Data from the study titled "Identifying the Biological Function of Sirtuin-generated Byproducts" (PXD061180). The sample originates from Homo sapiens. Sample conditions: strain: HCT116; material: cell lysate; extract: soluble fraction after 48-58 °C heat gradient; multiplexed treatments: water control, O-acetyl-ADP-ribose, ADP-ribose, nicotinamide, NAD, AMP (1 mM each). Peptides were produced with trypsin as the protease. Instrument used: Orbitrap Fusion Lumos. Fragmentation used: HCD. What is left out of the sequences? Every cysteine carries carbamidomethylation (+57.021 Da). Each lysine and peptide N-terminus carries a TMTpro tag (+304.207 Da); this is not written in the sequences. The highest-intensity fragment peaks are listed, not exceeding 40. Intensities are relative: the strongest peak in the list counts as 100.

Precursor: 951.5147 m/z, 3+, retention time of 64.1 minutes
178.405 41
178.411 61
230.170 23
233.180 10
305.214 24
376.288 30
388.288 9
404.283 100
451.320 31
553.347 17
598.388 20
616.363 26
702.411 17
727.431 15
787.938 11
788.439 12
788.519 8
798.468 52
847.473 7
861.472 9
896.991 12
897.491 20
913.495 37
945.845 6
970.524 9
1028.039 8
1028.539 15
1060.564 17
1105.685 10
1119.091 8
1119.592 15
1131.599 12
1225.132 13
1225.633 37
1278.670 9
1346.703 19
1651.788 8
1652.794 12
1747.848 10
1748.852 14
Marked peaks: 305.21 (intact tag) | 376.29 (a1) | 404.28 (b1) | 451.32 (y1) | 553.35 (b5(2+)) | 598.39 (y2) | 616.36 (b3) | 702.41 (int. PDGK) | 727.43 (y3) | 787.94 (b9(2+)) | 788.44 (b9(2+)+i) | 798.47 (y4) | 861.47 (b10(2+)) | 896.99 (b11(2+)) | 897.49 (b11(2+)+i) | 913.50 (y5) | 945.85 (prec-NH3(3+)) | 970.52 (b12(2+)) | 1028.04 (b13(2+)) | 1028.54 (b13(2+)+i) | 1060.56 (y6) | 1105.69 (b5) | 1119.09 (y14(2+)) | 1119.59 (y14(2+)+i) | 1131.60 (y7) | 1225.13 (y16(2+)) | 1225.63 (y16(2+)+i) | 1278.67 (y8) | 1747.85 (y12) | 1748.85 (y12+i)
Assignment: VPDGKPENEFAFN[Deamidated]AEFK
Assignment confidence: 0.99
Chemical formula: C113[13C]21H201N23[15N]6O38
Mass error: +0.3 ppm
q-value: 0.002
Measured neutral mass: 2851.522 Da
Order taken from the database: P2-D3, G4-K5, P6-E9